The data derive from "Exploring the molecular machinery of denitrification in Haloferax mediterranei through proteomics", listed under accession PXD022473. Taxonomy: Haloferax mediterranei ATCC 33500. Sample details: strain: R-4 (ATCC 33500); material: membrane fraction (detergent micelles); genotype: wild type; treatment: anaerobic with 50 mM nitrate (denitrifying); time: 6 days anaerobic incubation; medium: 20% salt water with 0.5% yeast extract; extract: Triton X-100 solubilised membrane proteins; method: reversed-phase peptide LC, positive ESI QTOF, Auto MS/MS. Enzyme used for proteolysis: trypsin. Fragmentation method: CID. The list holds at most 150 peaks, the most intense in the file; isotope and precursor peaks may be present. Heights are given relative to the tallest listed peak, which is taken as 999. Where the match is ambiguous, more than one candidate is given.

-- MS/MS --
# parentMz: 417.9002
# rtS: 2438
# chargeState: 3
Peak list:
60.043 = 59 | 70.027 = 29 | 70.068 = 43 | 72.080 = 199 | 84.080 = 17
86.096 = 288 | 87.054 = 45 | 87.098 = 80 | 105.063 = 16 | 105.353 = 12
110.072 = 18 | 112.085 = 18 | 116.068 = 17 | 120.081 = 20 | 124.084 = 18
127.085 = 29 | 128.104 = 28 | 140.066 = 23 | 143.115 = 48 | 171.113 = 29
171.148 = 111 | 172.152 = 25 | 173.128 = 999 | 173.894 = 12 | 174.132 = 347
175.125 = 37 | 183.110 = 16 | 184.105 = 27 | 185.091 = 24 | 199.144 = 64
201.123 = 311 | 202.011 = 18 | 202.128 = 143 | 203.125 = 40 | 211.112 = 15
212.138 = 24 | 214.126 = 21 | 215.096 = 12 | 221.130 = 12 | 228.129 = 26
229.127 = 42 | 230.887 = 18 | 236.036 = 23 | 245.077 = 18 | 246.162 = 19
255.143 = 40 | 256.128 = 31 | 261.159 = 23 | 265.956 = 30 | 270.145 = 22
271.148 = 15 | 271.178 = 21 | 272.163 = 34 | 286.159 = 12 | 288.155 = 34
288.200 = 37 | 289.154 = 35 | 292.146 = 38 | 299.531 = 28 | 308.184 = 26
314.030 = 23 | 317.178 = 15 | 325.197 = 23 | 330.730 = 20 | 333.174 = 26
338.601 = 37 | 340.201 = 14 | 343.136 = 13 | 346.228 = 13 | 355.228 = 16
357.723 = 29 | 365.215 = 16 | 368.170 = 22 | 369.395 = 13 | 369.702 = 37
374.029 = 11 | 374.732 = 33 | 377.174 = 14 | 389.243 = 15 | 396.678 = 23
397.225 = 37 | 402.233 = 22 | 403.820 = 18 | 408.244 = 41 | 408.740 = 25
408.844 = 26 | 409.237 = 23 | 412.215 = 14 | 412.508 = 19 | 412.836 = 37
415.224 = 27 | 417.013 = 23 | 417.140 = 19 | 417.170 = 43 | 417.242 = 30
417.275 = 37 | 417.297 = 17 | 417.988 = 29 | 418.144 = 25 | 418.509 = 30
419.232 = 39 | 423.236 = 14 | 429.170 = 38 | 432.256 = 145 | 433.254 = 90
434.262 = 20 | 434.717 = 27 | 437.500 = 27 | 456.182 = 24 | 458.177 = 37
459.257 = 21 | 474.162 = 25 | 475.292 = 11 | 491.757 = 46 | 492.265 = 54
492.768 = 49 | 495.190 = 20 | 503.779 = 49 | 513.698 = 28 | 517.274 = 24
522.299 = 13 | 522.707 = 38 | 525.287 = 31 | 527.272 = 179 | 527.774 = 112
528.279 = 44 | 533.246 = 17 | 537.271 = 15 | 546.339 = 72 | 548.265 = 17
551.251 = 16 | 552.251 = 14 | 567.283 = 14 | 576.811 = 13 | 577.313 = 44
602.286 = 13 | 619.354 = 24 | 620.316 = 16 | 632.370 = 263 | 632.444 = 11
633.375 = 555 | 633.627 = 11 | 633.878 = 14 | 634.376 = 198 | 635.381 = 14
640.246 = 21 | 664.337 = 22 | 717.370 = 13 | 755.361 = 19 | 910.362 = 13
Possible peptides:
  VVAPEHTFVPR, probability 85%
  another sequence or form, probability 15%
Modifications: none
Elemental formula: C58H90N16O15
Bond coverage: 4 of 10
Protein: tRNA-splicing endonuclease (endA, I3R8Q0)
Residues: 292-302
Measured neutral mass: 1250.679 Da
Residues the ladder does not order: P4-H6, T7-R11
Fragment matches: 72.080 immonium V, 110.072 immonium H, 112.085 immonium R-NH3, 120.081 immonium F, 171.148 a2, 172.152 a2 iso1, 199.144 b2, 255.143 y2-NH3, 369.702 y6-H2O(2+), 434.717 y7-NH3(2+), 491.757 y8(2+), 527.272 y9(2+), 527.774 y9(2+) iso1, 528.279 y9(2+) iso2, 576.811 y10(2+), 619.354 y5